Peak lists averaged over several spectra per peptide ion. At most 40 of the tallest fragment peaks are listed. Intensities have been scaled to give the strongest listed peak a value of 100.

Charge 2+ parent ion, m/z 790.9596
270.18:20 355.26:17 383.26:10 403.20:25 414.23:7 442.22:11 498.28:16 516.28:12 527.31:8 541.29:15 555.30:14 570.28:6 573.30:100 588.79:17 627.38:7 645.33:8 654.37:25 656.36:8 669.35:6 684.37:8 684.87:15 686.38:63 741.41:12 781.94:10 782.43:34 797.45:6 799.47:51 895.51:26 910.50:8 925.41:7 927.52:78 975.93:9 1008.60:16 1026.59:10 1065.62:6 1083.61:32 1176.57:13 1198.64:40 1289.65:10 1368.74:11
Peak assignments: 573.30 (y5) | 927.52 (y8) | 686.38 (y6) | 799.47 (y7) | 1198.64 (y11) | 782.43 (b8) | 1083.61 (y10) | 895.51 (b9) | 403.20 (y3) | 654.37 (b7) | 270.18 (b3) | 355.26 (a4) | 498.28 (b5) | 1008.60 (b10) | 684.87 (y13++) | 555.30 (b6) | 516.28 (y4) | 741.41 (y14++) | 1368.74 (y13) | 781.94 (prec-H2O++) | 383.26 (b4) | 1026.59 (y9) | 910.50 (y8-NH3) | 527.31 (a6) | 656.36 (y12++) | 1065.62 (b11)
Top hit: VLGIDGVQLIGINNR
Est. probability: 0.99
Matched intensity: 84% | Order taken from the database: N13-R15

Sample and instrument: The biological material was derived from Zea mays. Tandem mass spectra were obtained by CID.